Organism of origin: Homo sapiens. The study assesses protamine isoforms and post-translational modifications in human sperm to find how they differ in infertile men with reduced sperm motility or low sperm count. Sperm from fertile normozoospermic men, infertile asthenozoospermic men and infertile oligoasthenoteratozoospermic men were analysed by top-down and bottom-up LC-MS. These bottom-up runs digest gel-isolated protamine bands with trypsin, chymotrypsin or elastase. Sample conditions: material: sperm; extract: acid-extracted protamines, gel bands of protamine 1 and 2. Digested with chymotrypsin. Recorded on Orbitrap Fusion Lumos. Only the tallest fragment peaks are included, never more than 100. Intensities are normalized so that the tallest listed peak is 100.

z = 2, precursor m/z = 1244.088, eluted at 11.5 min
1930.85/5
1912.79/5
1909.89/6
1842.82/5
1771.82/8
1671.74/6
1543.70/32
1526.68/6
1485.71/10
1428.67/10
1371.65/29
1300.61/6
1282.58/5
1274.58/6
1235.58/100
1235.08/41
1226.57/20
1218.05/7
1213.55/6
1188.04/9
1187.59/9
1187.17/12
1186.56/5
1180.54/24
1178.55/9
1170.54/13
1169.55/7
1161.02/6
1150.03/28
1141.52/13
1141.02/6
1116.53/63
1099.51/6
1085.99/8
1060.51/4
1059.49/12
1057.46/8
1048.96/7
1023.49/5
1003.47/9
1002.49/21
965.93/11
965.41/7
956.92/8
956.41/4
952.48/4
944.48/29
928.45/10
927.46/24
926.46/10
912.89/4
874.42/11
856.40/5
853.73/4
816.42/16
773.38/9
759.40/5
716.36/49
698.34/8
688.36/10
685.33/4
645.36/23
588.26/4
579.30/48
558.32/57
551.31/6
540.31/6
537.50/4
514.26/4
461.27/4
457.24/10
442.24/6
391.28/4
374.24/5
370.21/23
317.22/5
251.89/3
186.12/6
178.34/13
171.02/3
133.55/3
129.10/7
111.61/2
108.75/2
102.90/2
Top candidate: KGGQAHHGTQNPSQDQGNSPSGKGL (0.99)
Molecular formula: C100H159N37O38
Calculated monoisotopic mass: 2486.1647 Da
Share of listed intensity explained: 80%
Bond coverage: 21 of 24
Protein: Semenogelin-2 (SEMG2, Q02383)
Location: 131-155
Cleavage: one end was not made by the enzyme
Residues whose order the peaks leave open: K1-G2, G3-A5
Fragment ions: y3 (317.22); y4 (374.24); y5 (461.27); y6 (558.32); y7 (645.36); y8 (759.40); y9 (816.42); y10 (944.48); y11 (1059.49); y13 (1274.58); y14 (1371.65); y15 (1485.71); y18 (1771.82); y20++ (1023.49); b2 (186.12); b5 (442.24); b6 (579.30); b7 (716.36); b8 (773.38); b9 (874.42); b10 (1002.49); b11 (1116.53); b13 (1300.61); b14 (1428.67); b15 (1543.70); b16 (1671.74); b18 (1842.82); b19++ (965.41); b21++ (1057.46); b22++ (1085.99); b23++ (1150.03); b24++ (1178.55); y6-H2O (540.31); y10-H2O (926.46); y10-NH3 (927.46); y12-H2O (1169.55); y12-NH3 (1170.54); b7-H2O (698.34); b9-H2O (856.40); b11-NH3 (1099.51); b13-H2O (1282.58); b15-NH3 (1526.68); b18-H2O++ (912.89); b19-H2O++ (956.41); b19-NH3++ (956.92); b21-NH3++ (1048.96); b23-H2O++ (1141.02); b23-NH3++ (1141.52); a6 (551.31); a7 (688.36); parent-H2O++ (1235.08); parent-NH3++ (1235.58); PSGK internal (370.21)